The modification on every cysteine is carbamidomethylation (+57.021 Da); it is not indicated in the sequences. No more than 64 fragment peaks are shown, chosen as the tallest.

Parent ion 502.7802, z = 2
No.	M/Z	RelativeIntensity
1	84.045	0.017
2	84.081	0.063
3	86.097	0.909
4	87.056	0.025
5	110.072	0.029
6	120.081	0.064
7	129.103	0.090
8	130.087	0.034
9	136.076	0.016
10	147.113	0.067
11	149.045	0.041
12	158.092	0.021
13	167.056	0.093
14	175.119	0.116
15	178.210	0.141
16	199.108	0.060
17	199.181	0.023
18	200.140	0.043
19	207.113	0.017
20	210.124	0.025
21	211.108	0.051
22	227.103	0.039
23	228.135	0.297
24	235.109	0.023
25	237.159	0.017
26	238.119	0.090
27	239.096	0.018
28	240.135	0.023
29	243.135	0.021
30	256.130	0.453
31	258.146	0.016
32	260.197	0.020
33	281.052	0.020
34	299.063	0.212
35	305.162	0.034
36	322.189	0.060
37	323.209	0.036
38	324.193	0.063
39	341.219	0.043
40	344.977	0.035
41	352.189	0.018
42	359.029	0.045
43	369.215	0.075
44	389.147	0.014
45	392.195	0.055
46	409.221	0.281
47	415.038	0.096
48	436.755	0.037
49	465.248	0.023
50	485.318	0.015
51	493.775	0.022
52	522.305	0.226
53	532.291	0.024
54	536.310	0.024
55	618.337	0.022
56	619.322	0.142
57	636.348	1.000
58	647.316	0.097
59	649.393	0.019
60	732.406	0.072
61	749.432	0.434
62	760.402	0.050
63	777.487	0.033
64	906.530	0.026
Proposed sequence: no peptide assigned
Observed mass: 1003.546 Da

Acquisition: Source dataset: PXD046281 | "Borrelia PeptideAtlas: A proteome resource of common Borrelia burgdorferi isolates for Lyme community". The sample was obtained from Borreliella burgdorferi. Sample details: run type: fraction series; strain: B31-5A4; extract: total proteome, high pH reversed-phase fractionation; fraction: fraction 13.